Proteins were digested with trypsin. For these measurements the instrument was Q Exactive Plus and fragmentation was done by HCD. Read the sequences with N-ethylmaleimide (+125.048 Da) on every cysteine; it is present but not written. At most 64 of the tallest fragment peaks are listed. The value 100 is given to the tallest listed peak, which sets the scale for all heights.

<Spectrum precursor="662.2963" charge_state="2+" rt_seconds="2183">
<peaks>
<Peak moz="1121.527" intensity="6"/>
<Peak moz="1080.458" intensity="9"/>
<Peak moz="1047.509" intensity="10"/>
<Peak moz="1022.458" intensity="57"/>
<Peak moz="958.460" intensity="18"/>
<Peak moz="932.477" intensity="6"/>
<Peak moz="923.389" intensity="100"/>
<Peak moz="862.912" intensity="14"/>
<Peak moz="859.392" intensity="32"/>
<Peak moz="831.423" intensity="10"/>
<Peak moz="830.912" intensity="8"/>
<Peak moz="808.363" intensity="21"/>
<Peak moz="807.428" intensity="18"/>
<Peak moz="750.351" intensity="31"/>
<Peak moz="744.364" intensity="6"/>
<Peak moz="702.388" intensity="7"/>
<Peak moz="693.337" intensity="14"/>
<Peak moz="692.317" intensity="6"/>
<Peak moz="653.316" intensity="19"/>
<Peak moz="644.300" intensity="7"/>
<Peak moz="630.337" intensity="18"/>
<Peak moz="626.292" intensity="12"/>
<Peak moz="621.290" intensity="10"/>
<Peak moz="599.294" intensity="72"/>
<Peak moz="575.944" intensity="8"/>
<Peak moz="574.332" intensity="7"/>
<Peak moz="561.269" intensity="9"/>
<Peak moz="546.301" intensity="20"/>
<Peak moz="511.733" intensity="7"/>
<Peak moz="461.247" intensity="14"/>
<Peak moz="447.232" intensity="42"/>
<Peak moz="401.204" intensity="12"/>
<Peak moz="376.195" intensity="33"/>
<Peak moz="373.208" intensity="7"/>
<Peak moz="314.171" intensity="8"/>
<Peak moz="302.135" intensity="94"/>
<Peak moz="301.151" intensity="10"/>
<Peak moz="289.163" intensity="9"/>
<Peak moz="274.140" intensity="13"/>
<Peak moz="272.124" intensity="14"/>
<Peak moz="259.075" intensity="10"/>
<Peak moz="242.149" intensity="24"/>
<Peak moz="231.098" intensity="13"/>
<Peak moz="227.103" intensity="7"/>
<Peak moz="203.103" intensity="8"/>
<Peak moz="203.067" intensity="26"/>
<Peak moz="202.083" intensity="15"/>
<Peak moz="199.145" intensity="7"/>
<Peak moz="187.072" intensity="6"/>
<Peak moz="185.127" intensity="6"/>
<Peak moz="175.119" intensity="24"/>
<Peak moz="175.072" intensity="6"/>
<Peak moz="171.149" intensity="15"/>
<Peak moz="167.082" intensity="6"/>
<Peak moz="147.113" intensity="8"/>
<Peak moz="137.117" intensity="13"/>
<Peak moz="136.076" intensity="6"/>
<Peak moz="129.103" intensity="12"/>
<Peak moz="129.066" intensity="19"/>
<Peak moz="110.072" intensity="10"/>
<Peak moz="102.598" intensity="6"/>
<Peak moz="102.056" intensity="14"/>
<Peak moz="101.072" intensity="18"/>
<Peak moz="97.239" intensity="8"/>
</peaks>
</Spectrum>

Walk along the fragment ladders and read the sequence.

The neutral mass calculated from the precursor m/z 662.2963 and charge 2+ is 1322.578 Da.

Beginning at water plus a proton (19.018), read the y ions from the C-terminus:
y1 175.119: +156.101 = R
y2 289.163: +114.044 = N
y3 376.195: +87.032 = S
y4 447.232: +71.037 = A
y5 546.301: +99.069 = V
y6 693.337: +147.036 = M(+15.99)
y7 808.363: +115.026 = D
y8 923.389: +115.026 = D
y9 1022.458: +99.069 = V
y10 1121.527: +99.069 = V
How far from the last y ion to MH+? 202.06 = a gap that could be A + M, or D + S

b ladder from the N-terminus, baseline proton = 1.007:
b2 203.067: +202.060 = a gap that could be A + M, or D + S
b3 302.135: +99.068 = V
b4 401.204: +99.069 = V

Sequence with mass gaps: (202.060 Da)VVDDM[Oxidation]VASNR.

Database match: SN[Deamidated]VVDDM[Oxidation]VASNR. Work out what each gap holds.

The gap of 202.060 is SN[Deamidated], calculated 202.059.
Peptide mass: 1322.577 Da (calculated).

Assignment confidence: strong
Ion assignments: int(VV-CO) at 171.149; a2+ at 175.072; y1+ at 175.119; int(VV) at 199.145; int(SN) at 202.083; b2+ at 203.067; a3+ at 274.140; y2+ at 289.163; b3+ at 302.135; int(N[Deamidated]VV) at 314.171; a4+ at 373.208; y3+ at 376.195; b4+ at 401.204; y4+ at 447.232; y9++ at 511.733; y5+ at 546.301; y10++ at 561.269; y6+ at 693.337; y7-CH4SO+ at 744.364; y7+ at 808.363; y8-CH4SO+ at 859.392; y8+ at 923.389; y9-CH4SO+ at 958.460; y9+ at 1022.458; y10+ at 1121.527